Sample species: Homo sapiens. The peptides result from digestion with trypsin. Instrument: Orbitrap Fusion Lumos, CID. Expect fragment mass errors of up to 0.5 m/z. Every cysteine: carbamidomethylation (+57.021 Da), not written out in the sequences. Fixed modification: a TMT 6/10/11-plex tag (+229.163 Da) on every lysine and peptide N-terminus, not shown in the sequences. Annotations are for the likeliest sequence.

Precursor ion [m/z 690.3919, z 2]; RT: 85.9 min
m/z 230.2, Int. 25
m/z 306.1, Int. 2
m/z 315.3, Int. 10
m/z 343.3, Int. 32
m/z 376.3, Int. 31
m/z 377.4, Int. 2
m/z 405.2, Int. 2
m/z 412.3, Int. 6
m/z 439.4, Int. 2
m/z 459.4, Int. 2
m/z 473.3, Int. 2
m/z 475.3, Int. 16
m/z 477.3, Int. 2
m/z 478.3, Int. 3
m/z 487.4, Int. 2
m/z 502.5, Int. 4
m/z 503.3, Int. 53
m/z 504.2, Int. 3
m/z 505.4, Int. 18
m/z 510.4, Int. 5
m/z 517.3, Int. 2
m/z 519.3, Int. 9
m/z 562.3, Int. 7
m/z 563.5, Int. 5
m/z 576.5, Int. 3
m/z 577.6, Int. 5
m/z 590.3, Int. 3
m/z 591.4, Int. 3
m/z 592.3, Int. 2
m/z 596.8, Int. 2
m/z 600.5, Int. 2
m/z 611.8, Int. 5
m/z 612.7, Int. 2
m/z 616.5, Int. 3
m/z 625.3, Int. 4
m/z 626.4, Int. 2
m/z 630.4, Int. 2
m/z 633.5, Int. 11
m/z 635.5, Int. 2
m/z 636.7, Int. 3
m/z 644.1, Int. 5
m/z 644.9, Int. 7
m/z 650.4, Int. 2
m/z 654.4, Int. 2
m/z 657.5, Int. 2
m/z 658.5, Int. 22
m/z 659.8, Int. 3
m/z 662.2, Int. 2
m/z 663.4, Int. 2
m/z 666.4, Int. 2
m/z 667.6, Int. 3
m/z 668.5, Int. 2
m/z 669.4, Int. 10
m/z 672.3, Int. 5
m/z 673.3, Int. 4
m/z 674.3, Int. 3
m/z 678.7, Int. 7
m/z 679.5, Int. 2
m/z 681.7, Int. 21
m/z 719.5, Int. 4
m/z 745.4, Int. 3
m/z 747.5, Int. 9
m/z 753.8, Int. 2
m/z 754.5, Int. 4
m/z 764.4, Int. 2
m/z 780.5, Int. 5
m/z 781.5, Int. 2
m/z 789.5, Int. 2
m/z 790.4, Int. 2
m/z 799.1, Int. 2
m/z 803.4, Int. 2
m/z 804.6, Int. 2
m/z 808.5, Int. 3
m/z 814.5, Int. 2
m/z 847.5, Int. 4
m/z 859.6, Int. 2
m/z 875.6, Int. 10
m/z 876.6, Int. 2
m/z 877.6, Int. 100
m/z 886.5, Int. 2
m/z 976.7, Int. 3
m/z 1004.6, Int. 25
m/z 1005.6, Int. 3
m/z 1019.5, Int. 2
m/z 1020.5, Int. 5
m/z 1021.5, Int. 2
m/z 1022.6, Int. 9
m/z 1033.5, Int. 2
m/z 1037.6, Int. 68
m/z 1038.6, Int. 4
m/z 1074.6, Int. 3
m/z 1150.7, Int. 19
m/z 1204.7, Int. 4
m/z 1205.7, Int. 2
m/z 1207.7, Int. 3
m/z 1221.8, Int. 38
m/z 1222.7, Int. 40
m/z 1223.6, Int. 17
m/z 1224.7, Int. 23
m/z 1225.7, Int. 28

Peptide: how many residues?
Number of residues: 7.

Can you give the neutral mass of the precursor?
In daltons, 1378.769, from (m/z − 1.00728) × 2.

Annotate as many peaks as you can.
mz,ion
376.3,y(1)+
505.4,y(2)+
633.5,y(3)+
780.5,y(4)+
877.6,y(5)+
439.4,y(5)++
1037.6,y(6)+
519.3,y(6)++
343.3,b(1)+
503.3,b(2)+
600.5,b(3)+
747.5,b(4)+
875.6,b(5)+
1004.6,b(6)+
859.6,y(5)-H2O+
1019.5,y(6)-H2O+
315.3,a(1)+
475.3,a(2)+
719.5,a(4)+
681.7,parent-H2O++
377.4,y(1)+ iso1
504.2,b(2)+ iso1
781.5,y(4)+ iso1
876.6,b(5)+ iso1
1005.6,b(6)+ iso1
1038.6,y(6)+ iso1

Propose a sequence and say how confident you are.
LCPFQEK
Match confidence: firm, 99%